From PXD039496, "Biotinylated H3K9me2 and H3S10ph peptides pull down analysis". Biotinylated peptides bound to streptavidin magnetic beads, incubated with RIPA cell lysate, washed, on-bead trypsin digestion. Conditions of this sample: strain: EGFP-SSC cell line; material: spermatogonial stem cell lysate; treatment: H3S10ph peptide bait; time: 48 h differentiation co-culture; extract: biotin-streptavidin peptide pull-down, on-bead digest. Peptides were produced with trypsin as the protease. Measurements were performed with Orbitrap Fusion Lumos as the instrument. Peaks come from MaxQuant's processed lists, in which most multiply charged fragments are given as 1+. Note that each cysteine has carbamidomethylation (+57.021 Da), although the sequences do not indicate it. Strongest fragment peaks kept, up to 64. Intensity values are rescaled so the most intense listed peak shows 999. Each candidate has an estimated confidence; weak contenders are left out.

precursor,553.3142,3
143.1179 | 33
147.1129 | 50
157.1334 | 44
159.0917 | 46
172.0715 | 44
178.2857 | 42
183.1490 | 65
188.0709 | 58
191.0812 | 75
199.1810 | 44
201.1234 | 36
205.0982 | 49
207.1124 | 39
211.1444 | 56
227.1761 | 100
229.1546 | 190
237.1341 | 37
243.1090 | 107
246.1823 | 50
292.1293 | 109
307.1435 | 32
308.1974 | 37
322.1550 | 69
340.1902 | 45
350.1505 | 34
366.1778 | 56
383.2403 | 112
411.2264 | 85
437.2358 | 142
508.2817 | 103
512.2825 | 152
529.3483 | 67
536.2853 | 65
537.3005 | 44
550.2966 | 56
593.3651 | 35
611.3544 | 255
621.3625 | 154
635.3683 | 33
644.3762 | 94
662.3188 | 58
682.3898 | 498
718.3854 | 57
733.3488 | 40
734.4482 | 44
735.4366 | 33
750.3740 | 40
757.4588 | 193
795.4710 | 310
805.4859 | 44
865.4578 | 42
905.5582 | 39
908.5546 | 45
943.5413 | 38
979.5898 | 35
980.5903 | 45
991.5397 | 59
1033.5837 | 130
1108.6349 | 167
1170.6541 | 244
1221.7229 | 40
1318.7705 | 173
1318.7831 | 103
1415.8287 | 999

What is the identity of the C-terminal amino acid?
Lysine, symbol K.

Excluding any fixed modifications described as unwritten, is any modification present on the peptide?
The answer is no.

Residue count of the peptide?
16 residues in total.

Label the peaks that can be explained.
{"y(1) +K": 147.1129, "y(2) +V": 246.1823, "y(3) +H": 383.2403, "y(4) +E": 512.2825, "y(5) +V": 611.3544, "y(6) +A": 682.3898, "y(7) +L": 795.4710, "y(8) +L": 908.5546, "y(9) +A": 979.5898, "y(10) +E": 1108.6349, "y(11) +L": 1221.7229, "y(12) +P": 1318.7705, "y(13) +P": 1415.8287, "b(3) +AGN": 243.1090, "b(6) +PPL": 550.2966, "b(8) +EA": 750.3740, "y(2)-NH3": 229.1546, "b(4)-H2O": 322.1550, "b(7)-NH3": 662.3188, "b(8)-NH3": 733.3488, "int GN": 172.0715, "int PL-CO": 183.1490, "int LL-CO": 199.1810, "int PL": 211.1444, "int LL": 227.1761, "int HV": 237.1341, "int PPL": 308.1974, "int VEH": 366.1778, "int PLEA": 411.2264, "int PPLEAL": 621.3625}

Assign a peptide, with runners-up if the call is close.
AGNPPLEALLAVEHVK, secure, 99%